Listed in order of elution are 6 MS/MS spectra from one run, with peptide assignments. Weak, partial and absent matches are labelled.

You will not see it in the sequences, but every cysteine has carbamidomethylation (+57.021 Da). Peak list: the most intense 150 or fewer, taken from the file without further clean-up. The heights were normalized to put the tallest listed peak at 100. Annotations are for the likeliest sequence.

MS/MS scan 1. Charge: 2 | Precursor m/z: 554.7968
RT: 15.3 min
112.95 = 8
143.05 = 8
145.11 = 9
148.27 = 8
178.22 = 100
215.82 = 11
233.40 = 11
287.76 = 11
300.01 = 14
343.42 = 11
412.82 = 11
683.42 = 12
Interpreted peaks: y6 = 683.42
Proposed peptide: SNSHPVKPSR (prob. 60%)
Observed mass: 1107.579 Da

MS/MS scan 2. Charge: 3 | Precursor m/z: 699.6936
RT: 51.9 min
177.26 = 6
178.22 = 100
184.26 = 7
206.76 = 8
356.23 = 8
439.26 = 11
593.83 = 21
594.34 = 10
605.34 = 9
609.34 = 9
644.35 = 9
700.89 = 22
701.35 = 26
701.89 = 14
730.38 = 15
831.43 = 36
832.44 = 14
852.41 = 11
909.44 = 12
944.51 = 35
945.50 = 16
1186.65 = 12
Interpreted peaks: none made
Proposed peptide: no confident match
Observed mass: 2096.059 Da

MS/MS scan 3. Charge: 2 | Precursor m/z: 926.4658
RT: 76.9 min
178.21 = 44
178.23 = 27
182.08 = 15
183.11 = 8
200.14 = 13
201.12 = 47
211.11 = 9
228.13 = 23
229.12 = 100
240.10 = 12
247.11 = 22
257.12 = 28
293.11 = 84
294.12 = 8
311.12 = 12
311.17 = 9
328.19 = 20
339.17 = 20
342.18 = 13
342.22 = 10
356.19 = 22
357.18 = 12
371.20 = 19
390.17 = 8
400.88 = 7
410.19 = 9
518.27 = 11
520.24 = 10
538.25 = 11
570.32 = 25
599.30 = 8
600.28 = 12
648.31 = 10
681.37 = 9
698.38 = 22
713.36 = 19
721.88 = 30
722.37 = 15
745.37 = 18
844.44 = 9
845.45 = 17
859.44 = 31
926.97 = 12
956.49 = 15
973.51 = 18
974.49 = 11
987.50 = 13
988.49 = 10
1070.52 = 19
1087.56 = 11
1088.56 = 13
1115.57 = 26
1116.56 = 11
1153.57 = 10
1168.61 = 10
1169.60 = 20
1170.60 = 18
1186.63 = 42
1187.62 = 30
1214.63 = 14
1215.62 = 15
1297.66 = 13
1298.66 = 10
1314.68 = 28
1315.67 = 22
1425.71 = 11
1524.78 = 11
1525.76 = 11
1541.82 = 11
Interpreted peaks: none made
Proposed peptide: none found
Observed mass: 1850.917 Da

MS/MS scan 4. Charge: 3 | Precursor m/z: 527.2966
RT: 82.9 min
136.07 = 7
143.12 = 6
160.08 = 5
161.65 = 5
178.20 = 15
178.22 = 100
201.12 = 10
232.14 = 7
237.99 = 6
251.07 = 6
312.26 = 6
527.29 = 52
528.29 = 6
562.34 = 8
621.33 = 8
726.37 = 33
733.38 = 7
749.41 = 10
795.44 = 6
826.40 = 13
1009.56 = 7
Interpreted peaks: none made
Proposed peptide: no peptide assigned
Observed mass: 1578.868 Da

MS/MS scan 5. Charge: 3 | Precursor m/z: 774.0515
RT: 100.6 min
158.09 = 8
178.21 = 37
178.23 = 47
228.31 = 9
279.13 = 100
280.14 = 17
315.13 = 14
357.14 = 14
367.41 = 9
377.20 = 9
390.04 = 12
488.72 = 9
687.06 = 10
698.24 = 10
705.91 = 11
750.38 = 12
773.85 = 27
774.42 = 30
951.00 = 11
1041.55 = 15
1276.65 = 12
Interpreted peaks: none made
Proposed peptide: no confident match
Observed mass: 2319.133 Da

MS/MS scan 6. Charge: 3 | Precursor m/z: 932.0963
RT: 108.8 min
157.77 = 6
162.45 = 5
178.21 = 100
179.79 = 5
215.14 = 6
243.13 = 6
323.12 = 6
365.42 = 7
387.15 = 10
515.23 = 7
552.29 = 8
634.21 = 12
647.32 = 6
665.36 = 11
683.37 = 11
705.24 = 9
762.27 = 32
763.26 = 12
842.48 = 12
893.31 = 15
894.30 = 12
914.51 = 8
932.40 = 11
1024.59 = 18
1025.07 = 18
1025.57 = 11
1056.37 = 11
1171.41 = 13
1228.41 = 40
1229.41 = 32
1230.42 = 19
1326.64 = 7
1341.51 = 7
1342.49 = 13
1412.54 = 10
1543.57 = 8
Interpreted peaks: none made
Proposed peptide: no confident match
Observed mass: 2793.267 Da

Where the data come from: The specimen is from Homo sapiens. Recorded for this sample: strain: HEK293T; material: cells; genotype: mysterin RING finger mutant (H4014N) overexpression; extract: K-ε-GG ubiquitin remnant peptide enrichment. For digestion, trypsin was used. Setup: Orbitrap Fusion Lumos, HCD.